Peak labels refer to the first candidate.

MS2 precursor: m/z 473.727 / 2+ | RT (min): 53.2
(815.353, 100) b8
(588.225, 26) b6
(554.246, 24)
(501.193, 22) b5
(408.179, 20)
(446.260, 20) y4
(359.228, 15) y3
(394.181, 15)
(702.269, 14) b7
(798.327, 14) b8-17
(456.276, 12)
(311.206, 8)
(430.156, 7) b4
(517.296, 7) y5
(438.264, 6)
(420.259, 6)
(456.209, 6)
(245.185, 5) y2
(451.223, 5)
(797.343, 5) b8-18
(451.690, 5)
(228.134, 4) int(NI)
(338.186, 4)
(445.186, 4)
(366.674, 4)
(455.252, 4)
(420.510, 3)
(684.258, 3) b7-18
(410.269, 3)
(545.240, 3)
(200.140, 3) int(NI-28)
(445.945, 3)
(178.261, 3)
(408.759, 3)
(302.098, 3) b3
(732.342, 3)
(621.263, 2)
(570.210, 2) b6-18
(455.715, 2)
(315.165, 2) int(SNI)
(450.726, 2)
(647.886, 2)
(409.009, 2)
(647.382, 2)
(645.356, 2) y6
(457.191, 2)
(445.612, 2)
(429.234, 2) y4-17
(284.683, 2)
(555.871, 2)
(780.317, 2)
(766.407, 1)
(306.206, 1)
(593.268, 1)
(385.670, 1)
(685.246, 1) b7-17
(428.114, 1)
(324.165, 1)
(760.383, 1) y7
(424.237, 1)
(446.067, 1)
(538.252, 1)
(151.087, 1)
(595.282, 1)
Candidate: DADQASNIL
Estimated probability: 0.99
Modifications: none | Formula: C38H63N11O17 | Monoisotopic mass: 945.4403 Da | Share of listed intensity explained: 59% | Bond coverage: 7 of 8 | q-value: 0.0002 | Protein: Matrin-3 (MATR3, P43243) | Residues: 104-112 | Precursor neutral mass: 945.439 Da

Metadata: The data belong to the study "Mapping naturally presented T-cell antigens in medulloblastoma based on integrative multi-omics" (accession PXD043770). Sample from Homo sapiens. The analysis was done without digesting the sample with a protease. Recorded with CID fragmentation (instrument: Orbitrap Fusion Lumos).